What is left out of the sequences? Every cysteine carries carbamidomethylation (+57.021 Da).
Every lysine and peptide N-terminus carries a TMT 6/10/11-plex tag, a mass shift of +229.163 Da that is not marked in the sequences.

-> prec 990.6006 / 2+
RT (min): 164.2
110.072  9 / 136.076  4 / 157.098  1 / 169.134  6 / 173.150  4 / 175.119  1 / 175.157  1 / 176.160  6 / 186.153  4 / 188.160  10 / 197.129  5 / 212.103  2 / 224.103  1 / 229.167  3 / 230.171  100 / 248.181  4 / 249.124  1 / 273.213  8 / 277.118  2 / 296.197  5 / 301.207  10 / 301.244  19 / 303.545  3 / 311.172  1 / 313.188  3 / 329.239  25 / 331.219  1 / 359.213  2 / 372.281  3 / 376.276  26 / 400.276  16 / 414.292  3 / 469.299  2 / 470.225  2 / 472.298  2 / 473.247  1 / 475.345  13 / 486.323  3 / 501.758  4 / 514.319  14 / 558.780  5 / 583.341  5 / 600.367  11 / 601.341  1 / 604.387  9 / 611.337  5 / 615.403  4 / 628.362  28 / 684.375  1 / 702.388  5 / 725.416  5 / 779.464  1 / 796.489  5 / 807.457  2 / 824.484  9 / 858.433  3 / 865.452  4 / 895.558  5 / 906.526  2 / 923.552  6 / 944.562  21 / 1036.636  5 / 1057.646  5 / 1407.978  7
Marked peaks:
internal-GV 157.098
internal-PV-CO 169.134
internal-PV 197.129
internal-NP 212.103
tag ion 230.171
internal-PVV 296.197
a1 301.244
internal-NPV 311.172
b1 329.239
a2 372.281
y1 376.276
b2 400.276
internal-PSGVE 470.225
y2 475.345
a3 486.323
b3 514.319
a4 600.367
y3 604.387
b4-NH3 611.337
b4 628.362
b5 725.416
a6 796.489
b6-NH3 807.457
b6 824.484
a7 895.558
b7-NH3 906.526
b7 923.552
y7 944.562
b8 1036.636
y8 1057.646
Candidate: VANNPVVLPSGVEVK 0.99
Precursor error: +2.3 ppm
Explained intensity: 74%
Backbone bonds with an ion: 11 of 14
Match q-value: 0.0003

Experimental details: Proteolysis was carried out with trypsin. Mass spectrometer Q Exactive HF, fragmentation HCD.